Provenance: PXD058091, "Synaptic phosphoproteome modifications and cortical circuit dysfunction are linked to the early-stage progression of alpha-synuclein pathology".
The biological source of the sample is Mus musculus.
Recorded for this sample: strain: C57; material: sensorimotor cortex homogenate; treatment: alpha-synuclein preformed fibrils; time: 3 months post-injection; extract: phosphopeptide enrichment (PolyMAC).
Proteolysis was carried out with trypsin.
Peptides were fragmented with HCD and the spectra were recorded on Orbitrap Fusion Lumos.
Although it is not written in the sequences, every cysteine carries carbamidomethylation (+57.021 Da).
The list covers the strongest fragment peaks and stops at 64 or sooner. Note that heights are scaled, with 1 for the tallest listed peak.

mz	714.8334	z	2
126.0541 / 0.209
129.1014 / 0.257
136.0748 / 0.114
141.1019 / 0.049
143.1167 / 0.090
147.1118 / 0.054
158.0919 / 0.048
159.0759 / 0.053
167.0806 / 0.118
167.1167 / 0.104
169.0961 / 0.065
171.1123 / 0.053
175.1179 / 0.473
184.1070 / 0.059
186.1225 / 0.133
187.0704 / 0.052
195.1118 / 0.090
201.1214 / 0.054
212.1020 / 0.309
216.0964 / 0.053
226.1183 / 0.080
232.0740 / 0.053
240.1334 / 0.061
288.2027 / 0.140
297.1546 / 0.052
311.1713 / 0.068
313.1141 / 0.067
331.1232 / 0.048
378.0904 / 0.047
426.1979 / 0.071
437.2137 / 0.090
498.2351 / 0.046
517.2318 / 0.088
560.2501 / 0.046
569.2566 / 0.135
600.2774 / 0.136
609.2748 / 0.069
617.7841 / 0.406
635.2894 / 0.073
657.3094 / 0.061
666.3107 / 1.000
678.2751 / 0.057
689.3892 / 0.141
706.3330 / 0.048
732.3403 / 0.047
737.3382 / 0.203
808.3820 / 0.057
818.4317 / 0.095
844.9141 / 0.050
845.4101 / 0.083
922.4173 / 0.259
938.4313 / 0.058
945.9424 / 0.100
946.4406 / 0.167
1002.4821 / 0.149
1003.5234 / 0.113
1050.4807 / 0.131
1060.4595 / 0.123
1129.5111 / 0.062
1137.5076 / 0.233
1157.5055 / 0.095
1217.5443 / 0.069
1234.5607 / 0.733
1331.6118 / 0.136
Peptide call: PPPSQGQHYFDR
Match probability: 0.99
Other possibilities: -
PTMs: none | Error: -4.2 ppm | Bonds covered: 9 of 11 | Species: Mus musculus | Neutral mass: 1427.652 Da
Marked peaks:
175.1179 y1
437.2137 y3
600.2774 y4
737.3382 y5
922.4173 y7
1050.4807 y8
1137.5076 y9
569.2566 y9(2+)
1234.5607 y10
617.7841 y10(2+)
1331.6118 y11
666.3107 y11(2+)
195.1118 b2
158.0919 y1-17
517.2318 y8-17(2+)
560.2501 y9-18(2+)
1217.5443 y10-17
609.2748 y10-17(2+)
657.3094 y11-18(2+)
167.1167 a2
216.0964 internal-SQ
635.2894 internal-PSQGQH
136.0748 imm(Y)